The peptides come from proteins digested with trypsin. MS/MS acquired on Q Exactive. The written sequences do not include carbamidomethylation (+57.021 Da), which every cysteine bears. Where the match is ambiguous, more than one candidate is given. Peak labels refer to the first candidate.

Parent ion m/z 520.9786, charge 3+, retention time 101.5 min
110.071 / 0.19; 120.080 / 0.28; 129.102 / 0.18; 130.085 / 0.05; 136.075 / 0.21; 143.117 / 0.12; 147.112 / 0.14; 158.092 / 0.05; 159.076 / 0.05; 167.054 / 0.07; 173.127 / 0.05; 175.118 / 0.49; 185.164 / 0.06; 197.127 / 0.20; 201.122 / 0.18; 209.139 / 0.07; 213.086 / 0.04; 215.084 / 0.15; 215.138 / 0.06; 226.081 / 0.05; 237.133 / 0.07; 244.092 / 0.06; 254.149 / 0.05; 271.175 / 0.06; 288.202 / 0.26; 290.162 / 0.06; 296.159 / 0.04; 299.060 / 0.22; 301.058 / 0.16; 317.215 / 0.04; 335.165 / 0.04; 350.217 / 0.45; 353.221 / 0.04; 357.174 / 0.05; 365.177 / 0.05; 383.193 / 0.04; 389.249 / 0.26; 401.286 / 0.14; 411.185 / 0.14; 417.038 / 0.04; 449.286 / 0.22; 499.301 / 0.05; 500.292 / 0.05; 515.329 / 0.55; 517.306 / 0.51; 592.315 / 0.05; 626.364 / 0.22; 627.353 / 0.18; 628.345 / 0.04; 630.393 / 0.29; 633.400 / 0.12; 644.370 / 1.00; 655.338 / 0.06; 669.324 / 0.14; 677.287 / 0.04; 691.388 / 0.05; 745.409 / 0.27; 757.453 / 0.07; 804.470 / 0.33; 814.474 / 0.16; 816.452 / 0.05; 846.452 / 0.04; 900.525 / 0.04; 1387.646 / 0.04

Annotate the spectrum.
y1 175.118 | y2 288.202 | y3 401.286 | y4 515.329 | y5 644.370 | y6 757.453 | y7 814.474 | b3 350.217 | b4 449.286 | b6 633.400 | b8 804.470 | y1-NH3 158.092 | y2-NH3 271.175 | y5-H2O 626.364 | b9-NH3 900.525 | a2 185.164 | int VH-CO 209.139 | int EN-H2O 226.081 | int VH 237.133 | int EN 244.092 | int LEN 357.174 | imm H 110.071

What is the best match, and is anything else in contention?
IVHVALNGLENILR 99%

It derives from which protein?
Importin subunit alpha (MEDL_35633, A0A8S3SQD9), residues 438 to 451.

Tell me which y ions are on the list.
y1, y2, y3, y4, y5, y6 and y7.